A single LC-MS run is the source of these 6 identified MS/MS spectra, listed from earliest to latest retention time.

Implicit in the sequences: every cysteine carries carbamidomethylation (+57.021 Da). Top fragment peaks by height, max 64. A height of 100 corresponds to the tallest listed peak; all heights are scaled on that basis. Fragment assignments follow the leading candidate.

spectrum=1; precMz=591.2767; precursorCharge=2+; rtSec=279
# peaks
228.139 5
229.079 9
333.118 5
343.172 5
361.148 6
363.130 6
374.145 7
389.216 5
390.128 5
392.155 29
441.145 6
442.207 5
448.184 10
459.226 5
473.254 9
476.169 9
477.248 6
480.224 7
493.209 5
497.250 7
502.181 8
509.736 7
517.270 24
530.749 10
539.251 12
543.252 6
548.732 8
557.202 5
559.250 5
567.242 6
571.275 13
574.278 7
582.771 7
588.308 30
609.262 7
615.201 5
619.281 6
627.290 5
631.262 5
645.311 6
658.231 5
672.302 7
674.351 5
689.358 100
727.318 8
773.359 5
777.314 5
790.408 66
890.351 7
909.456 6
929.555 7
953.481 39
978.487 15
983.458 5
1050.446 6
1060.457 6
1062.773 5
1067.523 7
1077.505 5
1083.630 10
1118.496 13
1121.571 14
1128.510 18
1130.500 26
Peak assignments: y3 389.216; y4 517.270; y5 588.308; y6 689.358; y7 790.408; y8 953.481; y9 1067.523; b3 392.155; b4 493.209; y5-17 571.275; b3-18 374.145; b4-17 476.169; b8-17 890.351; precursor-17^2+ 582.771; int. AQNQ 442.207
Suggested sequence: NNYTTAQNQK
Confidence in the match: 99%
Modified residues: none | Formula: C48H76N16O19 | Neutral mass: 1180.539 Da

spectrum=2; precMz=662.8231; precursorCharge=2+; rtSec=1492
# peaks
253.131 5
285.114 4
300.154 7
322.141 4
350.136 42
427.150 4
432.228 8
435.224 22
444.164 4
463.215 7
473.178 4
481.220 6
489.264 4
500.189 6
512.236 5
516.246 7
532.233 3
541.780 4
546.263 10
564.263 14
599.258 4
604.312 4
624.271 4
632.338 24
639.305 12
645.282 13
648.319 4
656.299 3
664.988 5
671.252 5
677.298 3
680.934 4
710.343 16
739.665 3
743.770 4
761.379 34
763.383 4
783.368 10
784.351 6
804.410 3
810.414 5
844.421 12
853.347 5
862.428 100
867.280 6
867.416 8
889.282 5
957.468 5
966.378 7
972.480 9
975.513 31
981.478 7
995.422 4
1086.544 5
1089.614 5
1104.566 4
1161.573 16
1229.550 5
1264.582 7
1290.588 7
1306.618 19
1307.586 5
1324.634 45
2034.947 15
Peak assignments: y3 432.228; y5 632.338; y6 761.379; y7 862.428; y8 975.513; y9 1104.566; y10 1161.573; b3 350.136; b4 463.215; b5 564.263; y7-18 844.421; y9-18 1086.544; b5-18 546.263; a3 322.141; a4 435.224; precursor 1324.634; int. GEI 300.154
Suggested sequence: YGEITESIQER
Confidence in the match: 99%
Modified residues: none | Formula: C56H89N15O22 | Neutral mass: 1323.632 Da

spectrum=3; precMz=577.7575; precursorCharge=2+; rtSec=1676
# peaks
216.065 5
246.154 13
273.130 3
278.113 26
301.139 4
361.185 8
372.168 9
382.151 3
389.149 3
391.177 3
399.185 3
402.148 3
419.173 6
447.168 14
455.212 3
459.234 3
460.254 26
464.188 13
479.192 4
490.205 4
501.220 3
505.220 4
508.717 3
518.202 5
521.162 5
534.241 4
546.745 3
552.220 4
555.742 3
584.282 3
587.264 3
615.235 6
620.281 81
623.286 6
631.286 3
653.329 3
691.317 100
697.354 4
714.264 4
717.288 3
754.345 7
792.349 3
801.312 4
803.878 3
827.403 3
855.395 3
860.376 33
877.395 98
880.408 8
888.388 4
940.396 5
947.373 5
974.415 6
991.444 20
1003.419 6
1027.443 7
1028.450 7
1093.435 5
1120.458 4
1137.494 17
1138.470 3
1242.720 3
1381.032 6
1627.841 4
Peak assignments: y2 246.154; y3 361.185; y4 460.254; y5 620.281; y6 691.317; y7 877.395; y8 991.444; b2 278.113; b3 464.188; y7-17 860.376; y8-17 974.415; b3-17 447.168; b4-17 518.202; int. NWA 372.168
Suggested sequence: YNWACVDAR
Confidence in the match: 99%
Modified residues: only the fixed ones | Formula: C50H71N15O15S | Neutral mass: 1153.500 Da

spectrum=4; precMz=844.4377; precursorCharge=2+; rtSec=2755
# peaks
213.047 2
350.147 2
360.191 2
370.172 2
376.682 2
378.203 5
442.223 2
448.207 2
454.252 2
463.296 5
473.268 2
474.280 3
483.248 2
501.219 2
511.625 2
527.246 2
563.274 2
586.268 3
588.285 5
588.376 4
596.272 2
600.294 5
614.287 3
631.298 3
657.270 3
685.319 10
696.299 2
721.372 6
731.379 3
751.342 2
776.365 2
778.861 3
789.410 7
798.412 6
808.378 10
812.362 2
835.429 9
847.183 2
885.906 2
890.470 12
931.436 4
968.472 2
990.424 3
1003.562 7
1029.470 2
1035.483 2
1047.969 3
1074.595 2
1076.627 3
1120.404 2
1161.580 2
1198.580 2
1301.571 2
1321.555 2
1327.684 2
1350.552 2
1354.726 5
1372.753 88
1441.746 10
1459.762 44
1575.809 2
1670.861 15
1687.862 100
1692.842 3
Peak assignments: y3 474.280; y6 789.410; y7 890.470; y8 1003.562; y9 1074.595; y14 1459.762; b6 527.246; b7 614.287; b8 685.319; b9 798.412; b14 1327.684; y13-18 1354.726; y14-18 1441.746; y14-18^2+ 721.372; b7-18 596.272; b11-18 968.472; precursor-18^2+ 835.429; int. PGGSA 370.172
Suggested sequence: IDSPGGSALTSDLIWR
Confidence in the match: 99%
Modified residues: none | Formula: C74H118N20O25 | Neutral mass: 1686.861 Da

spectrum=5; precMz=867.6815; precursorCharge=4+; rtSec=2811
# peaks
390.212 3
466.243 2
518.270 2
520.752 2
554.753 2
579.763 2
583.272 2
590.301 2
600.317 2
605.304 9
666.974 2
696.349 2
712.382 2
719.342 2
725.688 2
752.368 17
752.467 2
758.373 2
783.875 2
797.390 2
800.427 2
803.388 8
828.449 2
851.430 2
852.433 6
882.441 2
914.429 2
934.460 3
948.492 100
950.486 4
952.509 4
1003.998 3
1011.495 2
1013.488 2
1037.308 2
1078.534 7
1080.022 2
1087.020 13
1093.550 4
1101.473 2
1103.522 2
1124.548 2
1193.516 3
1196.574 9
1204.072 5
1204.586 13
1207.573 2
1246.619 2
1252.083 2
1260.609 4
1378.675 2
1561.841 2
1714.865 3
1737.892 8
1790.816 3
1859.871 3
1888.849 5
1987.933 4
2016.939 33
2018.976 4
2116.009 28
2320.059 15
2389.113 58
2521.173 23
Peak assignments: y3 390.212; y4 518.270; y5 605.304; y6 752.368; y7 851.430; y8 948.492; b8 758.373; b19 2016.939; b20 2116.009; b21^2+ 1087.020; b23^2+ 1204.072; b24^2+ 1260.609; y8-17^2+ 466.243; b23-18 2389.113; b24-17^2+ 1252.083; int. PQFHSV 696.349
Suggested sequence: GTGADDKLYNASPQFHSVQVGFSIPVFSQSQR
Confidence in the match: 90%
Modified residues: none | Formula: C154H231N43O49 | Neutral mass: 3466.697 Da

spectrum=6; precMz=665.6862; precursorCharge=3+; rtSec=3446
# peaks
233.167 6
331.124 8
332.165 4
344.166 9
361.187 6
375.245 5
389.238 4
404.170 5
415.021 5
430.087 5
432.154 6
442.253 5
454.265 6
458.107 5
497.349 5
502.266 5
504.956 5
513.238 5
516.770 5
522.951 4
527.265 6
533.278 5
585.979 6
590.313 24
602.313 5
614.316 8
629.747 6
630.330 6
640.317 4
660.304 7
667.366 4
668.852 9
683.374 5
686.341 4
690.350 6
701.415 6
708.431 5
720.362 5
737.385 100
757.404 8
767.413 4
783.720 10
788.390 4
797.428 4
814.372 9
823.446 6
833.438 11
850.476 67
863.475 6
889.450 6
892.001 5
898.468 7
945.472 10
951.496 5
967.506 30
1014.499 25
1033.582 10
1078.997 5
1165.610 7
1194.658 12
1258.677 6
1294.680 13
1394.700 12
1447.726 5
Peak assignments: y5 590.313; y6 737.385; y7 850.476; y10 1165.610; y12 1394.700; b3 332.165; b5 502.266; b9 945.472; b12 1258.677; y6-17 720.362; y7-17 833.438; y15-18^2+ 823.446; y16-17^2+ 889.450; b10-18 1014.499; int. QDS 331.124
Suggested sequence: SLMGLVTQDSILFNDTIK
Confidence in the match: 90%
Modified residues: none | Formula: C88H147N21O29S | Neutral mass: 1994.037 Da

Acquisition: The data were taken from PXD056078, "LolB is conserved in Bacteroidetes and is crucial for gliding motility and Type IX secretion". Species: Flavobacterium johnsoniae. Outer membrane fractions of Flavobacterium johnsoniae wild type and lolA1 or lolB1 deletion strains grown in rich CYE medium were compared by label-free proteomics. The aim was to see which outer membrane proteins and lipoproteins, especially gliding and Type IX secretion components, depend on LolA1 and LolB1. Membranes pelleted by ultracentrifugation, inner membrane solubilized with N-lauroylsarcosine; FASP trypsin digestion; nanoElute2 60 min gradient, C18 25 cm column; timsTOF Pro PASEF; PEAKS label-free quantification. Proteolysis: trypsin. These spectra were measured on timsTOF Pro.